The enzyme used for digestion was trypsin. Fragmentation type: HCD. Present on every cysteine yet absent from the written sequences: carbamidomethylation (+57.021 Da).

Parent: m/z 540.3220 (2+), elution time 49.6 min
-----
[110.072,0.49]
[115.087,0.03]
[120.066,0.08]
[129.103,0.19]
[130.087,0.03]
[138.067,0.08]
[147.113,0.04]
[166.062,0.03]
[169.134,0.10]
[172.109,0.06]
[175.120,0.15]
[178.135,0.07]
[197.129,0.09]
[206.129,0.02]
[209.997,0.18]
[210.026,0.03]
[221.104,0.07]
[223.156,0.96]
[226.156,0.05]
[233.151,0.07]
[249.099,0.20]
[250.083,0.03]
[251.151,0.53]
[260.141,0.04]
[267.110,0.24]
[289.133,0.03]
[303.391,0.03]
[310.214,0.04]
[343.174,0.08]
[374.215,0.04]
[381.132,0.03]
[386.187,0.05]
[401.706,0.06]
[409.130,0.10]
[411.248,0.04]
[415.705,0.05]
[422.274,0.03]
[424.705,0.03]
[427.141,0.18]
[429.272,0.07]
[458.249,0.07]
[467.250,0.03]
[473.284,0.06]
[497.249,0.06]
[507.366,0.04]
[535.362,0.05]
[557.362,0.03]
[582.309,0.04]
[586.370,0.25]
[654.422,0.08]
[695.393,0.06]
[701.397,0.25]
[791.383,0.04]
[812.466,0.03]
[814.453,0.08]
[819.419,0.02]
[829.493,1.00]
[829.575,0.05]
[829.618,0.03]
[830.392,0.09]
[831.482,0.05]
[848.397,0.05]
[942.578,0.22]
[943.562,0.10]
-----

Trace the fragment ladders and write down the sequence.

Charge 2+ and m/z 540.3220 put the neutral mass of the precursor at 1078.629 Da.

For the y series, read from the C-terminus and start from water plus a proton (19.018):
y1 175.120: +156.102 = R
y3 374.215: +199.095 = a gap consistent with A + Q
y4 473.284: +99.069 = V
y5 586.370: +113.086 = L/I
y6 701.397: +115.027 = D
y7 829.493: +128.096 = K
y8 942.578: +113.085 = L/I
Delta mass, final y ion to intact peptide (MH+): 137.06 = H

Reading, N- to C-terminus: HLKDLV(199.095 Da)R (unresolved stretches are given as masses). Each L may be isoleucine.

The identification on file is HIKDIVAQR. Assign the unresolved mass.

AQ accounts for the 199.095 gap (calc. 199.096).
Total: 1078.625 Da calculated, 1078.629 Da from the precursor.

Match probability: 0.99
Marked peaks:
175.120  y1
374.215  y3
473.284  y4
586.370  y5
701.397  y6
829.493  y7
942.578  y8
251.151  b2
812.466  y7-NH3
223.156  a2
110.072  imm H